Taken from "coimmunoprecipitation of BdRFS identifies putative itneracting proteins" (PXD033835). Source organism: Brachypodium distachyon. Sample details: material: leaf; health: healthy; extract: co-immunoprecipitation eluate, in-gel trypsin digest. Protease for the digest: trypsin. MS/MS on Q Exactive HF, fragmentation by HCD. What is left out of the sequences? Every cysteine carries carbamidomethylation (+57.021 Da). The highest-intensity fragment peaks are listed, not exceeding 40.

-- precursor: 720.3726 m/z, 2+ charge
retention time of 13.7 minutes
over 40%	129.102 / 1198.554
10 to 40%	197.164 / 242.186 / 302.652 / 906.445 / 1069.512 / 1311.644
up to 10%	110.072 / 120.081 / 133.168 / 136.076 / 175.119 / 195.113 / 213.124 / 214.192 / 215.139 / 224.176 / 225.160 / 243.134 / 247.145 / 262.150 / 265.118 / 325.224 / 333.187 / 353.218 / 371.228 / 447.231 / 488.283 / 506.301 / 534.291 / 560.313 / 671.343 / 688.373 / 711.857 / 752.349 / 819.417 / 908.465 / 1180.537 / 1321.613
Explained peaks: {"136.076": "imm(Y)", "175.119": "y1", "214.192": "a2", "215.139": "internal IE-CO", "224.176": "b2-H2O", "225.160": "b2-NH3", "242.186": "b2", "243.134": "internal IE", "262.150": "y2", "333.187": "y3", "353.218": "b3-H2O", "371.228": "b3", "447.231": "y4", "534.291": "b4", "560.313": "y5", "671.343": "y6-NH3", "688.373": "y6", "711.857": "p-NH3++", "819.417": "y7", "906.445": "y8", "1069.512": "y9", "1180.537": "y10-H2O", "1198.554": "y10", "1311.644": "y11"}
Peptide call: KIEYSMQLNASR
Match confidence: 99%
PTMs: none
Calculated monoisotopic mass: 1438.7238 Da
Explained intensity: 57%
Bond coverage: 11 of 11
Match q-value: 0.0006
Measured neutral mass: 1438.731 Da
Stretches of unproven order: none